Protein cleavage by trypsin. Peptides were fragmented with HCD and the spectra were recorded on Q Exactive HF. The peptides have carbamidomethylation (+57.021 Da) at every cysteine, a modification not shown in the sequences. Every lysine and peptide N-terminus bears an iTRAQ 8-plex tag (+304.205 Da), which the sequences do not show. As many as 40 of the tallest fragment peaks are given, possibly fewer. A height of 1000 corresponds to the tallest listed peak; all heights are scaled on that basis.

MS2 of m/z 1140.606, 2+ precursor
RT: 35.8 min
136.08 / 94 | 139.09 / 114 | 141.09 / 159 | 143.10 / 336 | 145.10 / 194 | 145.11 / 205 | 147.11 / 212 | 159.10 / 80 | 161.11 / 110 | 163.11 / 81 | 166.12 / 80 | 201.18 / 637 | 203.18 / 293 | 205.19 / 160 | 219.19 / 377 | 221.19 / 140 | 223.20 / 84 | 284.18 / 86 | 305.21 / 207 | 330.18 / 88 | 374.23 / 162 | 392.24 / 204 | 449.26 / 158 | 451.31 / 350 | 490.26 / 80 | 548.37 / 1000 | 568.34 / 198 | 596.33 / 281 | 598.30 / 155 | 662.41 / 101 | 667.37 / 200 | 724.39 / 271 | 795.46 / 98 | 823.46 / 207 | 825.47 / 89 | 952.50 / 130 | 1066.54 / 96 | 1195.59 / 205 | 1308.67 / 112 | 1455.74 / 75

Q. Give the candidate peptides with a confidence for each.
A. SGFAGVENELFYNPK
Certainty: 0.99

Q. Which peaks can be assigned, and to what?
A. 451.31 y(1), 548.37 y(2), 662.41 y(3), 825.47 y(4), 392.24 b(1), 449.26 b(2), 596.33 b(3), 667.37 b(4), 724.39 b(5), 823.46 b(6), 952.50 b(7), 1066.54 b(8), 1195.59 b(9), 1308.67 b(10), 1455.74 b(11), 568.34 a(3), 795.46 a(6), 136.08 imm. Y, 305.21 tag ion